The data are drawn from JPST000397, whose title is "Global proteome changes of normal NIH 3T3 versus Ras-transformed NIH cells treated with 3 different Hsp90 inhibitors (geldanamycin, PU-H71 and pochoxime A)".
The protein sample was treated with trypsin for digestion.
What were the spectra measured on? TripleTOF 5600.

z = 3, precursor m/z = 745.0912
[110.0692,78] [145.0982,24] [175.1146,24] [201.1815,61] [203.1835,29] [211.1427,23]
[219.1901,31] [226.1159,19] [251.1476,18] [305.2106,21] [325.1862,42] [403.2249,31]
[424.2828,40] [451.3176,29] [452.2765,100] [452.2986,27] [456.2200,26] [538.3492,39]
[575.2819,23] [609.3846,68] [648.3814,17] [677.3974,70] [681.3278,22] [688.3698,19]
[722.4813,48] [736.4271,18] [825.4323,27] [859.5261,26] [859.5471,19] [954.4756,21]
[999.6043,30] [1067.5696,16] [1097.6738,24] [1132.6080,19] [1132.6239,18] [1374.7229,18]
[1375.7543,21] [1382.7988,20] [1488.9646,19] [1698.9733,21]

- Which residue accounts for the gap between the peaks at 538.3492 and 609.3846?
  Spacing 71.0354 -> alanine (A), residue mass 71.0371.

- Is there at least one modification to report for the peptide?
  Yes, modified as follows: an iTRAQ 8-plex tag on the N-terminus and an iTRAQ 8-plex tag on K14.

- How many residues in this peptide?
  The peptide has 14 residues.

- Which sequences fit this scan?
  {"(+304.21)-FPQPLNMLEHLASK(+304.21)": "secure"}

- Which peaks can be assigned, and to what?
  452.2765 = b1; 110.0692 = imm(H); 677.3974 = b3; 609.3846 = y3; 722.4813 = y4; 325.1862 = int. PLN; 424.2828 = a1; 538.3492 = y2; 451.3176 = y1; 859.5261 = y5; 211.1427 = int. PL; 305.2106 = tag ion; 226.1159 = int. PQ; 1132.6080 = b7; 251.1476 = int. HL; 1374.7229 = b9

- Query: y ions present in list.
  y1, y2, y3, y4 and y5.

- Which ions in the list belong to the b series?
  b1, b3, b7 and b9.